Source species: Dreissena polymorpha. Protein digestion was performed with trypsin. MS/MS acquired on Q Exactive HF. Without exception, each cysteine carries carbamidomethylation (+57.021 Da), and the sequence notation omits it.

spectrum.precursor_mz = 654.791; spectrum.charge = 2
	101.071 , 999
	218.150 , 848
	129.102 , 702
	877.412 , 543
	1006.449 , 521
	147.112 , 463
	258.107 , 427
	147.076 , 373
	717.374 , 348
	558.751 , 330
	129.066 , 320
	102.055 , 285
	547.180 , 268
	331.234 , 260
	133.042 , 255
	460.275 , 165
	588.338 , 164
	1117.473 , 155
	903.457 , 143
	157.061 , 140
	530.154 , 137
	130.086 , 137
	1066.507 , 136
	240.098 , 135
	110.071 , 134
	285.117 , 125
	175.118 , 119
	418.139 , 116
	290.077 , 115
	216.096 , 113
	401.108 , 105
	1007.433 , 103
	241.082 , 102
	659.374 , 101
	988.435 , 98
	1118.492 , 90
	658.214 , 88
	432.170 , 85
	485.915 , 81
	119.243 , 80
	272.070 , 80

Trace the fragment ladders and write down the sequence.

The precursor ion (m/z 654.791, charge 2+) has a neutral mass of 1307.567 Da.

y ladder (C-terminus first), start = water + proton (19.018):
y1 147.112: +128.094 = K
y2 218.150: +71.038 = A
y3 331.234: +113.084 = L/I
y4 460.275: +129.041 = E
y5 588.338: +128.063 = Q
y6 717.374: +129.036 = E
y7 877.412: +160.038 = C(+57.02)
y8 1006.449: +129.037 = E
Last y -> MH+ (whole peptide): 302.13 = a stretch of undetermined residues

From these steps alone: (302.13 Da)ECEQELAK. Each L may be isoleucine.

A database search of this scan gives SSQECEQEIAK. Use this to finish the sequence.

302.13 Da is SSQ, whose residues add up to 302.123.
The whole peptide comes to 1307.566 Da, against 1307.567 measured.

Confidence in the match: almost certain, 99%
Fragment annotation: 101.071 -> imm(Q), 102.055 -> imm(E), 129.102 -> y1-H2O, 130.086 -> y1-NH3, 133.042 -> imm(C(cam)), 147.076 -> a2, 147.112 -> y1, 157.061 -> b2-H2O, 216.096 -> internal-SQ, 218.150 -> y2, 240.098 -> internal-QE-H2O, 258.107 -> internal-QE, 285.117 -> b3-H2O, 331.234 -> y3, 418.139 -> internal-QEC, 432.170 -> b4, 460.275 -> y4, 547.180 -> internal-QECE, 558.751 -> y9-H2O++, 588.338 -> y5, 717.374 -> y6, 877.412 -> y7, 988.435 -> y8-H2O, 1006.449 -> y8, 1117.473 -> y9-NH3